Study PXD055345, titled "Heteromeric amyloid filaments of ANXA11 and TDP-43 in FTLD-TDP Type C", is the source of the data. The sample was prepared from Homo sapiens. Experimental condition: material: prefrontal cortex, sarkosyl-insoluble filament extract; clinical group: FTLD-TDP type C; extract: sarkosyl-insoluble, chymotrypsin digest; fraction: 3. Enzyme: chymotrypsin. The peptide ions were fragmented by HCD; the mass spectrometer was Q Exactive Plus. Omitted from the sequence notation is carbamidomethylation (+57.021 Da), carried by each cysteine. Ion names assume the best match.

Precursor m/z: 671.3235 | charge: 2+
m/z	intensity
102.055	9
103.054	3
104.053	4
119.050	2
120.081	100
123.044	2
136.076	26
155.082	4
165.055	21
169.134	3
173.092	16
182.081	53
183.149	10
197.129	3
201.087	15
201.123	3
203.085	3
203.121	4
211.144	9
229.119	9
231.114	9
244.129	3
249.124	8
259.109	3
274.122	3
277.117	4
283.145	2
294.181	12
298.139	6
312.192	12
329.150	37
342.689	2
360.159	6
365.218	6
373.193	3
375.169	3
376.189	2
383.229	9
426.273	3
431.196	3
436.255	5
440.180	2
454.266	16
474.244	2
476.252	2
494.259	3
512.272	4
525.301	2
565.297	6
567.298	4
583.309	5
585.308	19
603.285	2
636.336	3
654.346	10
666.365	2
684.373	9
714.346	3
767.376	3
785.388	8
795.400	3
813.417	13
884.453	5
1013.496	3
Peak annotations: 102.055 [imm E] | 104.053 [imm M] | 120.081 [imm F] | 136.076 [imm Y] | 173.092 [a2] | 182.081 [y1] | 183.149 [int(PL-CO)] | 201.087 [b2] | 201.123 [int(VE-CO)] | 203.085 [int(AM)] | 203.121 [int(MV-CO)] | 211.144 [int(PL)] | 229.119 [int(VE)] | 231.114 [int(MV)] | 244.129 [int(TAA)] | 249.124 [int(EF-CO)] | 259.109 [int(EF-H2O)] | 274.122 [int(AAM)] | 277.117 [int(EF)] | 294.181 [int(PLT-H2O)] | 298.139 [b3] | 312.192 [int(PLT)] | 329.150 [y2] | 360.159 [int(MVE)] | 373.193 [int(AAMV)] | 375.169 [int(TAAM)] | 376.189 [int(VEF)] | 383.229 [int(PLTA)] | 431.196 [int(AMVE)] | 440.180 [y3-H2O] | 454.266 [int(PLTAA)] | 494.259 [b5-H2O] | 512.272 [b5] | 565.297 [b6-H2O] | 583.309 [b6] | 585.308 [int(PLTAAM)] | 636.336 [b7-H2O] | 654.346 [b7] | 767.376 [b8-H2O] | 785.388 [b8] | 884.453 [b9] | 1013.496 [b10]
ID: AEPLTAAMVEFY (confident, 99%)
Modifications: none
Molecular formula: C62H92N12O19S
Theoretical neutral mass: 1340.6322 Da
Matched intensity: 83%
Cleavages seen: 9 of 11
From protein: Cytoplasmic dynein 1 heavy chain 1 (DYNC1H1, Q14204)
Location: 2766-2777
Observed mass: 1340.632 Da
Residues the ladder does not order: A1-E2, L4-T5